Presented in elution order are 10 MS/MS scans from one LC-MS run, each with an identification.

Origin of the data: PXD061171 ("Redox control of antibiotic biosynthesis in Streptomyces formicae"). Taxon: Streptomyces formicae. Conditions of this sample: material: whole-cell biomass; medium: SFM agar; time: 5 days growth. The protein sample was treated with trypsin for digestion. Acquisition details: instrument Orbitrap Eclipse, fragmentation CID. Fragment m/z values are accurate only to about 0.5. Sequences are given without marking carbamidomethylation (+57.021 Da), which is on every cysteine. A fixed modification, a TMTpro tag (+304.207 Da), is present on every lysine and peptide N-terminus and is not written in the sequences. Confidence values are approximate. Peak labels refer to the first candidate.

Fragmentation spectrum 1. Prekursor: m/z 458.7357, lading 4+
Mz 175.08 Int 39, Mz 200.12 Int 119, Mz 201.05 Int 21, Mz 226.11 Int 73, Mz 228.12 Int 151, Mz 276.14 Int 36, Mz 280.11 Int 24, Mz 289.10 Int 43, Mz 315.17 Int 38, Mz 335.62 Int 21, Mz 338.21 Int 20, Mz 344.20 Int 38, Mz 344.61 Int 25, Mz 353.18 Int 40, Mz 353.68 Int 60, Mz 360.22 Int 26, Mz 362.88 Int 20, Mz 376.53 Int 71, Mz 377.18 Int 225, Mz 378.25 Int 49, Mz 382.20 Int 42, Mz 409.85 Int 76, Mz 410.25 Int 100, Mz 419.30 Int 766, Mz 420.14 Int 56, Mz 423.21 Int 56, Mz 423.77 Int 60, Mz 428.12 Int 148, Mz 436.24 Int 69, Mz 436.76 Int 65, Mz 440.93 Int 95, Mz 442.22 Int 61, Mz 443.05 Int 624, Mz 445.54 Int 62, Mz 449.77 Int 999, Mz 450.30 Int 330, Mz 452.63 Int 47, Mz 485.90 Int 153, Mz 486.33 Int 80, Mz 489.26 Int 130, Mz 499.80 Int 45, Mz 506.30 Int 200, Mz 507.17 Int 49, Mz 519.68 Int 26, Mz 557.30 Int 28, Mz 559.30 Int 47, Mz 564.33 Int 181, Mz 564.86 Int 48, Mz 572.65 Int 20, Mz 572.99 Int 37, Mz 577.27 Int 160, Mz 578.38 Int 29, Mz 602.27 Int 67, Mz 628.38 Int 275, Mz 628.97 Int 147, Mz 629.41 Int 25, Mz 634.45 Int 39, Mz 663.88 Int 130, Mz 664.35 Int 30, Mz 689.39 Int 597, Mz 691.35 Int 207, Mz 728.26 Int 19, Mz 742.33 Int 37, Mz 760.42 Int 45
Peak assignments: 175.08 y1 | 276.14 y2 | 353.18 y6²⁺ | 377.18 y3 | 378.25 y3+i | 419.30 b8³⁺ | 442.22 b1 | 443.05 b9³⁺ | 485.90 b10³⁺ | 506.30 y4 | 507.17 y4+i | 559.30 y5-H2O | 564.33 b7²⁺ | 577.27 y5 | 578.38 y5+i | 628.38 b8²⁺ | 663.88 b9²⁺
Matches:
  HREEAAEQAETTR (prob. 99%)
Formula: C68[13C]7H123N23[15N]2O28
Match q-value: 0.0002
Measured neutral mass: 1830.914 Da
Stretches of unproven order: R2-E7

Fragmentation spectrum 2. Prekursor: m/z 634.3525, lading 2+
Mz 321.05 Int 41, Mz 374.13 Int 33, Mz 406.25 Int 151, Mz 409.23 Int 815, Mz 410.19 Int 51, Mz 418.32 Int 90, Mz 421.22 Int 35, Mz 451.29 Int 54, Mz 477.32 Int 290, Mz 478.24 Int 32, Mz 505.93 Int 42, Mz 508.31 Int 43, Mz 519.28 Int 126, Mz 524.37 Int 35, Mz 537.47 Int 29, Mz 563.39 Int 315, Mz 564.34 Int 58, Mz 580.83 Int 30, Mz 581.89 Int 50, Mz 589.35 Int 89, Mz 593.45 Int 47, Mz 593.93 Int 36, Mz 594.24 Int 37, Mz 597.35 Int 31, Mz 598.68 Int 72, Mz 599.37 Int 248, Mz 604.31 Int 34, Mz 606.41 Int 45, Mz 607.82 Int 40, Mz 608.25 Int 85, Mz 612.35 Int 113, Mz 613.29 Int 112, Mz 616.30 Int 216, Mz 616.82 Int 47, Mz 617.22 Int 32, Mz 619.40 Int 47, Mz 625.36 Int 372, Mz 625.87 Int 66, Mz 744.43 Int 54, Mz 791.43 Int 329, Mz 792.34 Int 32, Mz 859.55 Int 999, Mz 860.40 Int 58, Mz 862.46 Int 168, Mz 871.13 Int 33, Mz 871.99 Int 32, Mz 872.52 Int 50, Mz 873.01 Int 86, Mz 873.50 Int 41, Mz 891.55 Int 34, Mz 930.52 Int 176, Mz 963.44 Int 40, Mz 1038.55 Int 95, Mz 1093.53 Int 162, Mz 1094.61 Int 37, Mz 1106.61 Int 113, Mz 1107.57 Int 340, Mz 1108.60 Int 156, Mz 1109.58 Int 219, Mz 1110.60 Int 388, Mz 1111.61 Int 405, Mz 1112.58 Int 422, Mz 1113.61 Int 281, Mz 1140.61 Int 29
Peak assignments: 406.25 b1 | 409.23 y3 | 410.19 y3+i | 477.32 b2 | 478.24 b2+i | 524.37 y4 | 619.40 y5-H2O | 625.36 precursor-H2O²⁺ | 744.43 b5 | 791.43 y7 | 792.34 y7+i | 859.55 b6 | 860.40 b6+i | 862.46 y8 | 930.52 b7 | 1093.53 b8 | 1094.61 b8+i
Matches:
  TAPGLDAYR (prob. 99%)
Formula: C50[13C]7H91N13[15N]2O17
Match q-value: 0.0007
Measured neutral mass: 1266.690 Da
Stretches of unproven order: P3-L5

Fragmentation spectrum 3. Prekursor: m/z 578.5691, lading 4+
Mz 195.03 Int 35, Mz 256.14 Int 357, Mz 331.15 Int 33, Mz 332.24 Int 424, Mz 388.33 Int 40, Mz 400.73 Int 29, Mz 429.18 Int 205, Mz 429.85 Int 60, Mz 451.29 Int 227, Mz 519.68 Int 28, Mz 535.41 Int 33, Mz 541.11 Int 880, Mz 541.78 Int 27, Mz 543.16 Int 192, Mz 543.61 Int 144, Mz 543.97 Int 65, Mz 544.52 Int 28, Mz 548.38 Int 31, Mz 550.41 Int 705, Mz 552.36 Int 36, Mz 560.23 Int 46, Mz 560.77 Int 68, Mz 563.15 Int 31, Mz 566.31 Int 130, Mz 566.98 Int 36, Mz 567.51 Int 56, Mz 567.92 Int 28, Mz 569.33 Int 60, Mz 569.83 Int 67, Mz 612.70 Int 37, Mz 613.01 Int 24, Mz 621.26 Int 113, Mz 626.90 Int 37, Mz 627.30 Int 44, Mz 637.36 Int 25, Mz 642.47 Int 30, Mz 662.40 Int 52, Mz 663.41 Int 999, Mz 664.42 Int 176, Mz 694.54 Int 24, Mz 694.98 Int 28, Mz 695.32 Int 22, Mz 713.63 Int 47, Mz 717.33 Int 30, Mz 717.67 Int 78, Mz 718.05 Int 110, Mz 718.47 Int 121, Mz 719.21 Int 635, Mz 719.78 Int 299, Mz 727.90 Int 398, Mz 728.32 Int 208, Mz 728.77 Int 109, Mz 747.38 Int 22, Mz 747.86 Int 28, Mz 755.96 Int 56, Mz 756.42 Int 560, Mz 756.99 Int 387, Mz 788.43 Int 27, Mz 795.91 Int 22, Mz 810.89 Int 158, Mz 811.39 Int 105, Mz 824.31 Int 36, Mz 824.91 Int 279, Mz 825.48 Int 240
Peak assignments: 332.24 y3²⁺ | 429.18 y5²⁺ | 451.29 y1 | 550.41 b12³⁺ | 566.31 y2 | 613.01 b8²⁺ | 621.26 b14³⁺ | 637.36 y9²⁺ | 663.41 y3 | 664.42 y3+i | 727.90 b10²⁺ | 756.42 b11²⁺ | 795.91 y12²⁺ | 824.91 b12²⁺
Matches:
  RLFTSESVTEGHPDK (prob. 99%)
Formula: C89[13C]14H165N23[15N]4O32
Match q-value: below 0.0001
Measured neutral mass: 2310.247 Da
Stretches of unproven order: R1-F3, T4-E6, S7-V8, T9-E10

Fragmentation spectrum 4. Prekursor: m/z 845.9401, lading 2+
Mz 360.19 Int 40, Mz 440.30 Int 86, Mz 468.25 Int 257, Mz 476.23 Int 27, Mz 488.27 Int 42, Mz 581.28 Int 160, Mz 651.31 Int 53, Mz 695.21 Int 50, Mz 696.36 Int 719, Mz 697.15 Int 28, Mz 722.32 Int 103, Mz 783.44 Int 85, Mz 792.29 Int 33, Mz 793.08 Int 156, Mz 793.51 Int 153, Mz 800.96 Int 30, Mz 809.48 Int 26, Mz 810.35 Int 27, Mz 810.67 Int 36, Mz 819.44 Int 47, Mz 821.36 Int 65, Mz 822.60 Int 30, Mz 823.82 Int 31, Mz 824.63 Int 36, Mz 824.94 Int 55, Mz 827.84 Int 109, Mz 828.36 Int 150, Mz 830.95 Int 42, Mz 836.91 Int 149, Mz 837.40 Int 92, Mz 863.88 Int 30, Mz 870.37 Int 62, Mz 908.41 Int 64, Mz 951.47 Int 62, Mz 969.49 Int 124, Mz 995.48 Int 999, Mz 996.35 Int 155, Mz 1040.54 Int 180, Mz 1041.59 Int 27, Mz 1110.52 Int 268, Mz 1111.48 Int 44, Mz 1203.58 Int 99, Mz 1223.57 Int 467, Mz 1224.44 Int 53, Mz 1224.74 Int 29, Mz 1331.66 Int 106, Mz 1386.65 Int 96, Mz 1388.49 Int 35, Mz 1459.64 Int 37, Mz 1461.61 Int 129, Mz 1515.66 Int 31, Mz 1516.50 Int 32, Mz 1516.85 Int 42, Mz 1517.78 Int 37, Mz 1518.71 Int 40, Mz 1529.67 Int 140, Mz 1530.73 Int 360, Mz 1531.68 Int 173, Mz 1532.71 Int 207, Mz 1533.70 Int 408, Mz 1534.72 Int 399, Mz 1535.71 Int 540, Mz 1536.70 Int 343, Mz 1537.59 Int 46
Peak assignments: 360.19 y4 | 440.30 a1 | 468.25 b1 | 488.27 y5 | 581.28 b2 | 651.31 y6 | 696.36 b3 | 722.32 y7 | 783.44 b4 | 821.36 y8 | 836.91 precursor-H2O²⁺ | 870.37 b5 | 908.41 y9 | 951.47 b6-H2O | 969.49 b6 | 995.48 y10 | 996.35 y10+i | 1040.54 b7 | 1041.59 b7+i | 1110.52 y11 | 1111.48 y11+i | 1203.58 b8 | 1223.57 y12 | 1224.44 y12+i | 1331.66 b9 | 1459.64 b11 | 1516.85 b12 | 1517.78 b12+i
Matches:
  YIDSSVAYQGAGR (prob. 99%)
Formula: C68[13C]7H116N18[15N]2O24
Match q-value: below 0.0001
Measured neutral mass: 1689.866 Da
Stretches of unproven order: G10-A11

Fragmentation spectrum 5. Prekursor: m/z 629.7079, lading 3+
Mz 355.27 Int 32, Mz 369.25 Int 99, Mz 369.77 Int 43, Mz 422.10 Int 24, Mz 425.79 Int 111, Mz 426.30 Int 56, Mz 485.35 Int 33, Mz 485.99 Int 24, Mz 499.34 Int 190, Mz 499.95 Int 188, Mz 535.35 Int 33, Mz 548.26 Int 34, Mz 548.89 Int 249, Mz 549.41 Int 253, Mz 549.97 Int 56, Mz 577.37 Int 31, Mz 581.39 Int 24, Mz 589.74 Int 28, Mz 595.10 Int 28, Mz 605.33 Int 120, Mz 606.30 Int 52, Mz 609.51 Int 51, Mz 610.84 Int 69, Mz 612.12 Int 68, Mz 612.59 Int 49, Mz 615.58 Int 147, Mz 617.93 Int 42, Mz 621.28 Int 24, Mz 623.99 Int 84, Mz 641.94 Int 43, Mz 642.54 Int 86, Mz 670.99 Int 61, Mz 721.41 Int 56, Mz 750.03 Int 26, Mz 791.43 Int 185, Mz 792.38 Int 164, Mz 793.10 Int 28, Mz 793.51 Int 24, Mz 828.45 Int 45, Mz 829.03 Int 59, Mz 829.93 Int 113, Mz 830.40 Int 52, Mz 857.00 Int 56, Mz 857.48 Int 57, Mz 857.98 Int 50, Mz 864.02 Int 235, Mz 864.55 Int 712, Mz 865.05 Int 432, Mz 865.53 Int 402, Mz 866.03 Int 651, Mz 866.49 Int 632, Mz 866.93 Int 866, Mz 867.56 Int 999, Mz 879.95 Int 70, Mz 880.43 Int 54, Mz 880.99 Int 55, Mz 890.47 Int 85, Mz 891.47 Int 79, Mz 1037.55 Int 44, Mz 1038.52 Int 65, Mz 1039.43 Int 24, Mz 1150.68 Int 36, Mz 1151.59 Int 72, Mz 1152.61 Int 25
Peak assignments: 369.25 b1²⁺ | 425.79 b2²⁺ | 499.34 b3²⁺ | 548.26 y6 | 548.89 b4²⁺ | 605.33 y7 | 606.30 y7+i | 623.99 precursor-H2O³⁺ | 791.43 y8 | 857.00 b11²⁺ | 890.47 y9 | 1037.55 y10 | 1150.68 y11
Matches:
  KLFVWGTGTGGR (prob. 90%)
Formula: C75[13C]14H141N19[15N]4O21
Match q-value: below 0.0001
Measured neutral mass: 1886.102 Da
Stretches of unproven order: T7-G11

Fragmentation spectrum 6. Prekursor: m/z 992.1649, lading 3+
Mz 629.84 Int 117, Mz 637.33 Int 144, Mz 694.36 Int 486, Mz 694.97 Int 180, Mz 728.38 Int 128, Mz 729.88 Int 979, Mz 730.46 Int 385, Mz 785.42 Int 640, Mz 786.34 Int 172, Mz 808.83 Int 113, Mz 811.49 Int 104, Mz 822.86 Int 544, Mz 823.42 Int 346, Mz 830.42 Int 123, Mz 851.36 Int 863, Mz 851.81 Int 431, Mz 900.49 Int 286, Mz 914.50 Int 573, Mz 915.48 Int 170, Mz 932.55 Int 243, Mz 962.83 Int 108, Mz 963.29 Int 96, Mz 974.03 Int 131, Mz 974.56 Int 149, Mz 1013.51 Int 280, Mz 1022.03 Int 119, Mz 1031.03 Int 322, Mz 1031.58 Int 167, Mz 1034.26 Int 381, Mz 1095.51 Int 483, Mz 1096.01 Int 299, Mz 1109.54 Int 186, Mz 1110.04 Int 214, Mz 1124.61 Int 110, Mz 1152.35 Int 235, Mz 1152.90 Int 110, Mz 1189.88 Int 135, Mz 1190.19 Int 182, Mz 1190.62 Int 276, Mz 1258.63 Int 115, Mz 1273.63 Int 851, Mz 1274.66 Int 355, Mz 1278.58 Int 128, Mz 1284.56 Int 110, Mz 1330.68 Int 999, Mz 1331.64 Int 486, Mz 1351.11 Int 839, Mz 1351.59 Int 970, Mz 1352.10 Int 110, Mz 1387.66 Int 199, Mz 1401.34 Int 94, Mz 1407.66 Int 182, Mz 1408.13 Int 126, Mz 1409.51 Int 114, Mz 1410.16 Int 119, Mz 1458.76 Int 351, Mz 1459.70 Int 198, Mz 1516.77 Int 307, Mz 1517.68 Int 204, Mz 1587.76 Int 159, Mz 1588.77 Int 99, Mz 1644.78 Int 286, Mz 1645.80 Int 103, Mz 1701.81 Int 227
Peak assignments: 629.84 b10²⁺ | 637.33 y11²⁺ | 694.36 b11²⁺ | 728.38 y6 | 729.88 b12²⁺ | 785.42 y7 | 786.34 y7+i | 822.86 b13²⁺ | 851.36 b14²⁺ | 914.50 y8 | 932.55 b6 | 1013.51 y9 | 1022.03 y19²⁺ or b17-H2O²⁺ | 1031.03 b17²⁺ | 1095.51 b18²⁺ | 1258.63 b10 | 1273.63 y11 | 1274.66 y11+i | 1278.58 y24²⁺ | 1330.68 y12 | 1331.64 y12+i | 1351.59 b23²⁺ | 1387.66 b11 | 1458.76 b12 | 1459.70 b12+i | 1516.77 y13 | 1517.68 y13+i | 1587.76 y14 | 1588.77 y14+i | 1644.78 b13 | 1645.80 b13+i | 1701.81 b14
Matches:
  DRGEGLPSAAEAWGPYVEGPIEDVR (prob. 99%)
Formula: C125[13C]7H201N33[15N]2O43
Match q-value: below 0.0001
Measured neutral mass: 2973.473 Da
Stretches of unproven order: R2-L6, P7-A10, P15-Y16, P20-D23, V24-R25

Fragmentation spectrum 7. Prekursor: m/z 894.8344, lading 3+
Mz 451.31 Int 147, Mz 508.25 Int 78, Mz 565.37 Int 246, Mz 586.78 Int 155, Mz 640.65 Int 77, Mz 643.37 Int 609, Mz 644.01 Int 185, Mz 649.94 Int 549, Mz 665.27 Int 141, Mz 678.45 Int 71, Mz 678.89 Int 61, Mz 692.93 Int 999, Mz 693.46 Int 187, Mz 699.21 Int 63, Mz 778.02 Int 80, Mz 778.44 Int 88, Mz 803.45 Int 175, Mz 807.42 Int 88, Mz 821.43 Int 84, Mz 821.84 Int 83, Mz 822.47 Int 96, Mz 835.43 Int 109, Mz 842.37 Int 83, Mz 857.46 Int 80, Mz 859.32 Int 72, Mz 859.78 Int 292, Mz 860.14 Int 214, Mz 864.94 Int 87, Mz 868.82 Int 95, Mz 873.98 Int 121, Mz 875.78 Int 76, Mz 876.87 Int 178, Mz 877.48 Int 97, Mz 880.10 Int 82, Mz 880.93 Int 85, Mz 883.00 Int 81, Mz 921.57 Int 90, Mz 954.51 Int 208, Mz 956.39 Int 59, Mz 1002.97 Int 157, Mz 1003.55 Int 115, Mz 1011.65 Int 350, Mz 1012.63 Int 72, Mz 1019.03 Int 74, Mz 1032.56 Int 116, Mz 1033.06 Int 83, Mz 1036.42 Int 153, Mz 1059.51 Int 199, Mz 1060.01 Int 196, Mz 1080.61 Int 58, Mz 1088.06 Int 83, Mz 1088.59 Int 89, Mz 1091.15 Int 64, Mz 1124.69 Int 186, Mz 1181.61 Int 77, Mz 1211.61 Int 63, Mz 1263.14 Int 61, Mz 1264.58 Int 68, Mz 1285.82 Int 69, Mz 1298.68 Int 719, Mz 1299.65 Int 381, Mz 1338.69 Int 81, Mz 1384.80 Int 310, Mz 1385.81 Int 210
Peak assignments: 451.31 y1 | 508.25 y2 | 565.37 y3 | 586.78 b9²⁺ | 643.37 b10²⁺ | 649.94 y9²⁺ | 678.45 y4 | 692.93 b11²⁺ | 807.42 y5 | 821.43 b13²⁺ | 864.94 b14²⁺ | 877.48 y13²⁺ | 954.51 y6 | 1002.97 b16²⁺ | 1059.51 b17²⁺ | 1088.06 b18²⁺ | 1285.82 b10 | 1298.68 y9 | 1299.65 y9+i | 1384.80 b11 | 1385.81 b11+i
Matches:
  RIAAAAAENLVPCSFELGGK (prob. 99%)
Formula: C106[13C]14H198N28[15N]4O34S
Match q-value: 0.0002
Measured neutral mass: 2681.481 Da
Stretches of unproven order: R1-A7, E8-N9, P12-C13

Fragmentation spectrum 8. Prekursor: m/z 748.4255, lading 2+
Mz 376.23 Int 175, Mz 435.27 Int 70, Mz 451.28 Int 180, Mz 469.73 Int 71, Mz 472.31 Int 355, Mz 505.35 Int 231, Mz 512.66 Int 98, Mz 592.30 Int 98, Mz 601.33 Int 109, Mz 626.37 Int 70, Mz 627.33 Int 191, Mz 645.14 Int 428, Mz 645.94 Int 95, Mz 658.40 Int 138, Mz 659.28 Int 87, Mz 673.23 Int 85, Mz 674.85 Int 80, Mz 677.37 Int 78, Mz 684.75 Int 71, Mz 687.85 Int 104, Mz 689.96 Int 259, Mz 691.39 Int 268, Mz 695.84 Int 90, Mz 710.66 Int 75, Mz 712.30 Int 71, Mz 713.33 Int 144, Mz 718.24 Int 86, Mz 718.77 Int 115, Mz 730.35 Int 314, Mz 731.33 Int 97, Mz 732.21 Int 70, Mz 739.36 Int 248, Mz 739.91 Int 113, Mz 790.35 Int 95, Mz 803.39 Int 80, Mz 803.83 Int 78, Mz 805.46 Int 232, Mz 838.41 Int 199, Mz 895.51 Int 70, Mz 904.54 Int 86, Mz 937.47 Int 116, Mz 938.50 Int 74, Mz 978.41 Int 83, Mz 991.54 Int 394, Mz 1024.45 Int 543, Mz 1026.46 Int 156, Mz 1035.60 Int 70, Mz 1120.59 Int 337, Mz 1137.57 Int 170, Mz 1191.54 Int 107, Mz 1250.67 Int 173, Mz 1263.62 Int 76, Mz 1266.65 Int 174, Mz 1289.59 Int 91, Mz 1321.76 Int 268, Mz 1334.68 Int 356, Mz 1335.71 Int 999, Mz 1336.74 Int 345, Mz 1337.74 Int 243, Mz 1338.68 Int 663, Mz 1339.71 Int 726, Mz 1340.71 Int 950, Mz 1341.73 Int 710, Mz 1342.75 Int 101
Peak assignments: 376.23 b1 | 472.31 y4 | 505.35 b2 | 592.30 b3 | 601.33 y5 | 658.40 y6 | 691.39 b4 | 739.36 precursor-H2O²⁺ | 805.46 y7 | 838.41 b5 | 895.51 b6 | 904.54 y8 | 991.54 y9 | 1024.45 b7 | 1120.59 y10 | 1137.57 b8 | 1250.67 b9 | 1321.76 b10
Matches:
  AESVFGELLAR (prob. 99%)
Formula: C61[13C]7H111N15[15N]2O20
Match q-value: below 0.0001
Measured neutral mass: 1494.836 Da
Stretches of unproven order: none

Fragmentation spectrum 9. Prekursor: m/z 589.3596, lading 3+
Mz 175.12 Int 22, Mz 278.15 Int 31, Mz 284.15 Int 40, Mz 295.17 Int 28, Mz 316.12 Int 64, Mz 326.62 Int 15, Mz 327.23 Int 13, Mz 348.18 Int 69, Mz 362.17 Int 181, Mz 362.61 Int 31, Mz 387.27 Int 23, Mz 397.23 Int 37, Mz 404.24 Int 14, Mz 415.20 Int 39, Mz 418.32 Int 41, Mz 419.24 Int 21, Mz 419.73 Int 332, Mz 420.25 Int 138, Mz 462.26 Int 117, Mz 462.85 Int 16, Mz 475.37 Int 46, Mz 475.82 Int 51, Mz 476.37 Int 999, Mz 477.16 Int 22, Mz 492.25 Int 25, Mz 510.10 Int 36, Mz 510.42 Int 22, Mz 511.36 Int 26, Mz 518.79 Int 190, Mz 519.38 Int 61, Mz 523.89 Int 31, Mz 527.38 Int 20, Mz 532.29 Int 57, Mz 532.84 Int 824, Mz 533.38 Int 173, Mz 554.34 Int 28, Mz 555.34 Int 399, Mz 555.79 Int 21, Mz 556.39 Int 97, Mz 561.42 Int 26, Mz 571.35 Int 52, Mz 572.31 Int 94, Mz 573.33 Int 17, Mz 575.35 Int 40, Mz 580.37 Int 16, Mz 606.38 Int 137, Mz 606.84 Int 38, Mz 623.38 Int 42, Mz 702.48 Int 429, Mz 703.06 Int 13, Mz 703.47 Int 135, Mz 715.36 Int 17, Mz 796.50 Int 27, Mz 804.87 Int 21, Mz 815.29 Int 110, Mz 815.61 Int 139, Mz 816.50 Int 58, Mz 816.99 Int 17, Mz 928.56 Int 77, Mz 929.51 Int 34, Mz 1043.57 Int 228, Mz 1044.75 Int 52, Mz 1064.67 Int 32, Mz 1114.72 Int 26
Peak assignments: 175.12 y1 | 278.15 b2²⁺ | 295.17 y5²⁺ | 362.17 b4²⁺ | 418.32 b1 | 419.73 b5²⁺ | 476.37 b6²⁺ | 492.25 y4 | 532.84 b7²⁺ | 555.34 b2 | 571.35 y5-H2O | 572.31 y5-NH3 | 573.33 y5-NH3+i | 606.38 y11²⁺ | 702.48 y6 | 796.50 b12²⁺ | 815.61 y7 | 816.50 y7+i | 928.56 y8 | 929.51 y8+i | 1043.57 y9 | 1044.75 y9+i | 1064.67 b7 | 1114.72 y10
Matches:
  LHPADLILPAFVR (prob. 99%)
Formula: C78[13C]7H137N19[15N]2O19
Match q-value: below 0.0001
Measured neutral mass: 1765.057 Da
Stretches of unproven order: A10-V12

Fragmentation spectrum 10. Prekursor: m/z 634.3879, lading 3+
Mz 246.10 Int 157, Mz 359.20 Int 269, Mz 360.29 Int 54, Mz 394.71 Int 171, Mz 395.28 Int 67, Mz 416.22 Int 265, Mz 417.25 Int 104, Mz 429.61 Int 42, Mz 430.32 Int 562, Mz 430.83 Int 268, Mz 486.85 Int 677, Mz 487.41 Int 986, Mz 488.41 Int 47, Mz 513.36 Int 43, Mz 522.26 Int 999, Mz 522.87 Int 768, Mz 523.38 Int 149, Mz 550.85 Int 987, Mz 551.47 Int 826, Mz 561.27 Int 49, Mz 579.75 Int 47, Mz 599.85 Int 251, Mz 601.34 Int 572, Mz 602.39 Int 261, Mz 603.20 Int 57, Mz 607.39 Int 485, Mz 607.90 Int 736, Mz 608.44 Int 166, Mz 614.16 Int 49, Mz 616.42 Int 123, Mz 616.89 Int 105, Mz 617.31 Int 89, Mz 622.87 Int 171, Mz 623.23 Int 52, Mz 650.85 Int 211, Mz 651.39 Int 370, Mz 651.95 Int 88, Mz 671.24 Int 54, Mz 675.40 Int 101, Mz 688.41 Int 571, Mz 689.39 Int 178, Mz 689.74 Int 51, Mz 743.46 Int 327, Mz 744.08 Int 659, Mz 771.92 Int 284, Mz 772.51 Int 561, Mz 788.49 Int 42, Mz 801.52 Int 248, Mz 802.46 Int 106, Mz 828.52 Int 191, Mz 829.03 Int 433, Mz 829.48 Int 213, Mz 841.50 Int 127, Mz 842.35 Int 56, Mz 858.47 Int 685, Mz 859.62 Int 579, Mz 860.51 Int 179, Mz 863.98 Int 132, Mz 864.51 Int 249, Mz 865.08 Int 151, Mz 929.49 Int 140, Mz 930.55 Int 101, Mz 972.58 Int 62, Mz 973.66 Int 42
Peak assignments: 246.10 y2 | 359.20 y3 | 360.29 y3+i | 416.22 y4 | 417.25 y4+i | 429.61 y9²⁺ | 487.41 y5 | 488.41 y5+i | 522.26 b8²⁺ or y11²⁺ | 550.85 b9²⁺ | 601.34 y6 | 602.39 y6+i | 607.39 b10²⁺ | 614.16 y13²⁺ | 651.39 b11²⁺ | 675.40 b4 | 688.41 y7 | 689.39 y7+i | 743.46 b13²⁺ | 771.92 b14²⁺ | 788.49 b5 | 801.52 y8 | 802.46 y8+i | 828.52 b15²⁺ | 841.50 b6-H2O or y9-NH3 | 858.47 y9 | 864.51 b16²⁺ | 929.49 y10 | 930.55 y10+i | 972.58 b7 | 973.66 b7+i
Matches:
  LGTVLALAGISNAGLAR (prob. 99%)
Formula: C78[13C]7H150N22[15N]2O24
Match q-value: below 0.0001
Measured neutral mass: 1900.142 Da
Stretches of unproven order: L1-V4, A6-L7